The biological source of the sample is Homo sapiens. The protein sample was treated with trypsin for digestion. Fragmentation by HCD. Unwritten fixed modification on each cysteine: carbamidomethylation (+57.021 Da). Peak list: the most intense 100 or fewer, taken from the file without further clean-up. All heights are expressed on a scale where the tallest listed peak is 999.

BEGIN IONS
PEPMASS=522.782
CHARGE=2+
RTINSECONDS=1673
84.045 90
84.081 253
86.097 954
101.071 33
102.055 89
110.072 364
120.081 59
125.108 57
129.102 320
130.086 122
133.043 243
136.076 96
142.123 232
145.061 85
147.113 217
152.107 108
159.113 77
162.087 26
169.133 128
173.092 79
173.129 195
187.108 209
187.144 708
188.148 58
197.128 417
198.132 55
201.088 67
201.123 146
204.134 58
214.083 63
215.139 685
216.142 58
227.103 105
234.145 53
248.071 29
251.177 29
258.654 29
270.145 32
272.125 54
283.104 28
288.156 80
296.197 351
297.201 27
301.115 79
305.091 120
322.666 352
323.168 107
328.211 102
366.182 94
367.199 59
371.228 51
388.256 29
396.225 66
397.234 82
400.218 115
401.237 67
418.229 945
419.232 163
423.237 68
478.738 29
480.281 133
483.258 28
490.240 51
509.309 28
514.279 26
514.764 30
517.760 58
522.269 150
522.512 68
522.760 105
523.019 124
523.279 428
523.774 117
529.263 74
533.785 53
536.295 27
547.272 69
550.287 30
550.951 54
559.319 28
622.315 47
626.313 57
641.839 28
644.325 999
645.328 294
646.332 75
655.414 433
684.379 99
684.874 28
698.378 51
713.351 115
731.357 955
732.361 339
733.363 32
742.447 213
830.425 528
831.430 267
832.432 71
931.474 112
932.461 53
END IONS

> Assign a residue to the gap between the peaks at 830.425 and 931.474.
Difference 101.049, in line with threonine (T) (residue mass 101.048).

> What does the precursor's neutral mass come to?
1043.549 Da, which is the difference m/z − 1.00728 multiplied by 2.

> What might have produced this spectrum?
LTVSPEPSSK
P(correct): 0.99
Other candidates: none found

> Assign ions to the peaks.
147.113 y1
234.145 y2
418.229 y4
547.272 y5
644.325 y6
322.666 y6(2+)
731.357 y7
366.182 y7(2+)
830.425 y8
931.474 y9
215.139 b2
401.237 b4
129.102 y1-18
130.086 y1-17
400.218 y4-18
529.263 y5-18
626.313 y6-18
713.351 y7-18
197.128 b2-18
296.197 b3-18
480.281 b5-18
187.144 a2
159.113 internal-VS-28
173.129 internal-TV-28
187.108 internal-VS
201.123 internal-TV
227.103 internal-PE
270.145 internal-TVS-18
272.125 internal-PSS
288.156 internal-TVS
84.045 imm E-18
84.081 imm K-17
86.097 imm L/I
102.055 imm E
188.148 a2 M+1
198.132 b2-18 M+1
216.142 b2 M+1
297.201 b3-18 M+1
323.168 y6(2+) M+1
419.232 y4 M+1
645.328 y6 M+1
646.332 y6 M+2
732.361 y7 M+1
733.363 y7 M+2
831.430 y8 M+1
832.432 y8 M+2

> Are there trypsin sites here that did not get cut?
No missed sites.